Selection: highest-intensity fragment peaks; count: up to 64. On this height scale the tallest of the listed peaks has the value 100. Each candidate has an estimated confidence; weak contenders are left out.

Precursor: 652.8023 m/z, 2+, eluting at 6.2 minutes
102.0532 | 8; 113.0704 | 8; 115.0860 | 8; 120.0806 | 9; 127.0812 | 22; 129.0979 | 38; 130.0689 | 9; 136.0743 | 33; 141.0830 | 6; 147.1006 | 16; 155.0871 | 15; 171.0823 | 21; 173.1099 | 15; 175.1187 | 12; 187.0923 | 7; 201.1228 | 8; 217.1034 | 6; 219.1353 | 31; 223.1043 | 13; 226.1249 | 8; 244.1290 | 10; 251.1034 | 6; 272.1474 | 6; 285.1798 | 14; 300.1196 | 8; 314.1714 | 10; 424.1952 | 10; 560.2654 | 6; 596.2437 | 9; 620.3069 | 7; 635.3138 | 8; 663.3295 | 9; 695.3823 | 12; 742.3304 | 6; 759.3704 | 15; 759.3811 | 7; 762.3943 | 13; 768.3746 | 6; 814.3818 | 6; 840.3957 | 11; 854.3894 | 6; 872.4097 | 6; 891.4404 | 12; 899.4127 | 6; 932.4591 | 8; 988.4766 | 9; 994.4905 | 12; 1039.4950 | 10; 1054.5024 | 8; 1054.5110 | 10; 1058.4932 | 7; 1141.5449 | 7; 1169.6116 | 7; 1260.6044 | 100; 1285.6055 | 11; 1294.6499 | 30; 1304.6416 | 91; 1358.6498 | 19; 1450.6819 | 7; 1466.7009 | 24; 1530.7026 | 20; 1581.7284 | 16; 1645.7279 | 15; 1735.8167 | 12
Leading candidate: YSYEVDKDTGK
Certainty: fairly high
Modifications: none; Precursor mass error: -2.4 ppm; Explained intensity: 11%; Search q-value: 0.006; Measured neutral mass: 1303.590 Da; Residues the ladder does not order: D6-K11
Interpreted peaks: y6 = 663.3295, y7 = 762.3943, y8 = 891.4404, y9 = 1054.5024, y10 = 1141.5449, b2 = 251.1034, a2 = 223.1043, immonium Y = 136.0743

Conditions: The protease used was trypsin.